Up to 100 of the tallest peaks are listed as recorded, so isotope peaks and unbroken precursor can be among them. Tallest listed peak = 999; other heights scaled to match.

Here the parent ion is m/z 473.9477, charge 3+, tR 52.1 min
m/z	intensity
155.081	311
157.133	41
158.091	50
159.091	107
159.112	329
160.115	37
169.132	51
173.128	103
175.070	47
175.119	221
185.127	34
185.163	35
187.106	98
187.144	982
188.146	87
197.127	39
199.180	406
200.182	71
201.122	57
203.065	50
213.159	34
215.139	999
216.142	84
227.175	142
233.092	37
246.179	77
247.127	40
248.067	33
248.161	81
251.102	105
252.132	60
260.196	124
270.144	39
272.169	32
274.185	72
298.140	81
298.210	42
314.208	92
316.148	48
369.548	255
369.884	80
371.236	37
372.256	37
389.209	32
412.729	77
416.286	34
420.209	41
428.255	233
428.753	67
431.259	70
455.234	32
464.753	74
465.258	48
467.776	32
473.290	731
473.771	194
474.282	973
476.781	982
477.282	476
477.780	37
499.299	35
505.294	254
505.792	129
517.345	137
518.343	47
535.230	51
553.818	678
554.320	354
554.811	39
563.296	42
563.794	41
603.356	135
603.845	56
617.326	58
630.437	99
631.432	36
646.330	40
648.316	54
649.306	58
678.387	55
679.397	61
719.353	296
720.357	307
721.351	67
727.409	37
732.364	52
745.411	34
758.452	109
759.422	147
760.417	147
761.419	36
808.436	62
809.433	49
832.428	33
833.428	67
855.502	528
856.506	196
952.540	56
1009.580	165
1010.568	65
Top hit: TLVPGPPGSTRPLK, 0.99
Modifications: none | Molecular formula: C64H110N18O18 | Calculated monoisotopic mass: 1418.8245 Da | Precursor error: -2.3 ppm | Explained intensity: 51% | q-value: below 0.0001 | Protein: peptidylprolyl isomerase (Fkbp8, G3H495) | Taxon: Cricetulus griseus | Observed mass: 1418.821 Da
What each peak is:
  155.081 internal PG
  185.163 internal LV-CO
  187.144 a2+
  188.146 a2+ isotope
  197.127 b2-H2O+
  213.159 internal LV
  215.139 b2+
  216.142 b2+ isotope
  252.132 internal PGP
  260.196 y2+
  314.208 b3+
  369.548 y11+++
  369.884 y11+++ isotope
  428.255 y8++
  428.753 y8++ isotope
  467.776 y9-H2O++
  476.781 y9++
  477.282 y9++ isotope
  477.780 y9++ 2nd isotope
  505.294 y10++
  505.792 y10++ isotope
  553.818 y11++
  554.320 y11++ isotope
  603.356 y12++
  758.452 y7+
  855.502 y8+
  856.506 y8+ isotope
  1009.580 y10+

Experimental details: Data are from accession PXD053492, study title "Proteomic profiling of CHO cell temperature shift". The origin of the sample is Cricetulus griseus. The peptides result from digestion with trypsin. Fragmentation by HCD; spectra measured on Orbitrap Eclipse.